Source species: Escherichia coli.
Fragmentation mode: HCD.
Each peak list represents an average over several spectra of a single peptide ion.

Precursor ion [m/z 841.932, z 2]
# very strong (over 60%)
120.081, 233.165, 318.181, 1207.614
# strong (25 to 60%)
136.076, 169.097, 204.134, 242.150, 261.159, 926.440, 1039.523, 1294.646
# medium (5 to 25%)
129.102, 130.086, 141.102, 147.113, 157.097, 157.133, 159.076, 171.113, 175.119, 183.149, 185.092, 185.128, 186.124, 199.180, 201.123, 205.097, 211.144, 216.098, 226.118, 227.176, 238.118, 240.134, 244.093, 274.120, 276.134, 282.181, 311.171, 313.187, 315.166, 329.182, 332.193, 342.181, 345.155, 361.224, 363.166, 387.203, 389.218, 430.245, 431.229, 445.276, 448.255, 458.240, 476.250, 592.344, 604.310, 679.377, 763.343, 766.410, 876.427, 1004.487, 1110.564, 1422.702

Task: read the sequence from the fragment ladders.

The neutral mass calculated from the precursor m/z 841.932 and charge 2+ is 1681.849 Da.

y series | from C-terminus | start H2O + H+ (19.018):
y1 147.113: +128.095 = K
y2 204.134: +57.021 = G
y3 332.193: +128.059 = Q
y4 445.276: +113.083 = L/I
y5 592.344: +147.068 = F
y6 679.377: +87.033 = S
y7 766.410: +87.033 = S
y? 926.440: +160.030 = a gap that fits C + G (order open)
y? 1039.523: +113.083 = L/I
y? 1110.564: +71.041 = A
y? 1207.614: +97.050 = P
y? 1294.646: +87.032 = S
y? 1422.702: +128.056 = a gap that fits Q, or A + G (order open)
The whole peptide (MH+) lies 260.15 above the last y ion, matching a gap that fits F + L/I (order open)

We read the b series from the N-terminus, starting from a proton (1.007):
b2 261.159: +260.152 = a gap that fits F + L/I (order open)
b3 318.181: +57.022 = G
b4 389.218: +71.037 = A
b5 476.250: +87.032 = S
b? 1004.487: +528.237 = residues not identified by this step

From these steps alone: (260.152 Da)GASPAL(160.030 Da)SSFLQGK. Leu and Ile weigh the same, so both are written L.

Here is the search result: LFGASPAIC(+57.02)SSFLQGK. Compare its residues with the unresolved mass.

LF weighs 260.152, for the gap of 260.152.
C(+57.02) weighs 160.031, for the gap of 160.030.
The peptide's calculated mass is 1681.850 Da.

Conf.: high
Interpreted peaks: 120.081 = imm. F; 129.102 = y1-H2O; 130.086 = y1-NH3; 141.102 = internal PA-CO; 147.113 = y1; 157.097 = internal SP-CO; 157.133 = internal AI-CO; 159.076 = internal AS; 169.097 = internal PA; 185.092 = internal SP; 185.128 = internal AI; 186.124 = y2-H2O; 204.134 = y2; 205.097 = internal FG; 216.098 = internal GAS; 233.165 = a2; 242.150 = internal LQ; 261.159 = b2; 274.120 = internal IC(+57.02); 276.134 = internal FGA; 282.181 = internal PAI; 315.166 = y3-NH3; 318.181 = b3; 332.193 = y3; 345.155 = internal AIC(+57.02); 361.224 = a4; 363.166 = internal FGAS; 389.218 = b4; 445.276 = y4; 448.255 = a5; 458.240 = b5-H2O; 476.250 = b5; 592.344 = y5; 604.310 = y11++; 679.377 = y6; 766.410 = y7; 926.440 = y8; 1004.487 = b10; 1039.523 = y9; 1110.564 = y10; 1207.614 = y11; 1294.646 = y12; 1422.702 = y14